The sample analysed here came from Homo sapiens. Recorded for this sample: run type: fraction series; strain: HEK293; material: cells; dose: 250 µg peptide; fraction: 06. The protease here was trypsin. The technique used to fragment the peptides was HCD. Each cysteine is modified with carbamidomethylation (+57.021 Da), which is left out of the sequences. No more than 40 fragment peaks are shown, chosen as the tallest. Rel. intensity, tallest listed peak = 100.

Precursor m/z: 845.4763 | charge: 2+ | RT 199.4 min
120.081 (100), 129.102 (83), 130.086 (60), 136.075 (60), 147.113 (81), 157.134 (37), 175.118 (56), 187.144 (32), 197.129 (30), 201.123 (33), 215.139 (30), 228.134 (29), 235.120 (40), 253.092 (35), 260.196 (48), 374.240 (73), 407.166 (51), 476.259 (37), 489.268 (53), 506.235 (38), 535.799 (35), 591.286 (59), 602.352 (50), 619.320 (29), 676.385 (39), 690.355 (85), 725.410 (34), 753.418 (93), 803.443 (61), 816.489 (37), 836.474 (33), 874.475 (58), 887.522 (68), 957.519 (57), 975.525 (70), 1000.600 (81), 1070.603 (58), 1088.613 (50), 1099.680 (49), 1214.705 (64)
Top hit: AIGPHDVLATLLN[Deamidated]NLK (80%); else AIGPHDVLATLLNN[Deamidated]LK (15%)
The peaks do not settle the modification site.
Neutral mass: 1688.938 Da
Interpreted peaks under the best match: 753.418 is y14(2+), 690.355 is b7, 129.102 is y1-H2O, 147.113 is y1, 1000.600 is y9, 374.240 is y3, 975.525 is b10, 887.522 is y8, 1214.705 is y11, 803.443 is b8, 130.086 is y1-NH3, 591.286 is b6, 874.475 is b9, 1070.603 is b11-H2O, 957.519 is b10-H2O, 489.268 is y4, 407.166 is int(GPHD), 602.352 is y5, 1088.613 is b11, 1099.680 is y10, 260.196 is y2, 235.120 is int(PH), 676.385 is y12(2+), 157.134 is a2, 816.489 is y7, 476.259 is b5, 535.799 is b11-H2O(2+), 253.092 is int(HD), 836.474 is p-H2O(2+), 187.144 is int(TL-CO), 197.129 is int(TL-H2O), 215.139 is int(TL), 228.134 is int(NL)